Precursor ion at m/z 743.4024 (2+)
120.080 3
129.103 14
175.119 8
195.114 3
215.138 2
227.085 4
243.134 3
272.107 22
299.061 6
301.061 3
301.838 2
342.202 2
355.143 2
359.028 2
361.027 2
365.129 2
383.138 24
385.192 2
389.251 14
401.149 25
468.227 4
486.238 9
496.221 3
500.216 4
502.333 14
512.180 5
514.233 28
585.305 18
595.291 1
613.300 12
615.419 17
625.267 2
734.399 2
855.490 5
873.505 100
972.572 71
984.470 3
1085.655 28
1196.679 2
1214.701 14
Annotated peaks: {"y1 +R": 175.12, "y3 +TL": 389.25, "y4 +I": 502.33, "y5 +I": 615.42, "y7 +EE": 873.51, "y8 +V": 972.57, "y9 +L": 1085.66, "y10 +E": 1214.70, "b2 +C(+39.99)K": 272.11, "b3 +E": 401.15, "b4 +L": 514.23, "b5 +V": 613.30, "b8 +EEI": 984.47, "y7-H2O": 855.49, "y10-H2O": 1196.68, "b3-H2O": 383.14, "b4-H2O": 496.22, "b5-H2O": 595.29, "a4": 486.24, "a5": 585.31, "p-H2O(2+)": 734.40, "int IT": 215.14, "int EL": 243.13, "int ELV": 342.20}
Best hit: C(+39.99)KELVEEIITLR
Estimated probability: 0.75
Neutral mass: 1484.790 Da

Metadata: In terms of species, the sample is from Sordaria macrospora. Sample details: strain: R19027 (wild type); genotype: wild type; genome: PRJNA391581; material: mycelium; time: 7 days; medium: BMM liquid medium; method: trypsin digestion, pH 8. Protease: trypsin.